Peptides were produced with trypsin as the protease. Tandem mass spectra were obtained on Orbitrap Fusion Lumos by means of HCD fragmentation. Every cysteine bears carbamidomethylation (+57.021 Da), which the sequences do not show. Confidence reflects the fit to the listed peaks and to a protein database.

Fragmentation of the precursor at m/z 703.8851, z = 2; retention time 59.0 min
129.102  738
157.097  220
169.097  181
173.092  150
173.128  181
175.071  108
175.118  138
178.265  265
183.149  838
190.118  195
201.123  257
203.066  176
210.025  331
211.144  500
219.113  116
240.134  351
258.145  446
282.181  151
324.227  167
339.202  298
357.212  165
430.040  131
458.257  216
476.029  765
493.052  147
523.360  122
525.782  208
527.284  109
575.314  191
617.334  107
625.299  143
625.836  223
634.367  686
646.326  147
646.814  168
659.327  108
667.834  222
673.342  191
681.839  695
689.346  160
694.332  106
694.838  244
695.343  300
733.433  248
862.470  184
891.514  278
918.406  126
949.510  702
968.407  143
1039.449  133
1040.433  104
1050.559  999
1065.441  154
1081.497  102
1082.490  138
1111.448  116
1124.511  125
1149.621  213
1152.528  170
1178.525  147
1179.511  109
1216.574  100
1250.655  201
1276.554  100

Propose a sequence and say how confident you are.
* [+43.0058]-ITVTSEVPFSKR	fairly high, 85%

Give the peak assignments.
y9 1050.559; a1 129.102; y8 949.510; y5 634.367; b2 258.145; b2-H2O 240.134; b3-H2O 339.202; internal-TV 201.123; y6 733.433; y11^2+ 625.836; b1 157.097; b4 458.257; y10 1149.621; y9^2+ 525.782; y11 1250.655; y10^2+ 575.314; y7 862.470; internal-TV-CO 173.128; b3 357.212; y1 175.118; b5-H2O 527.284; y5-NH3 617.334

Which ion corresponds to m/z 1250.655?
m/z 1250.655 is assigned as y11, that is, the last 11 residues (TVTSEVPFSKR), charge 1+.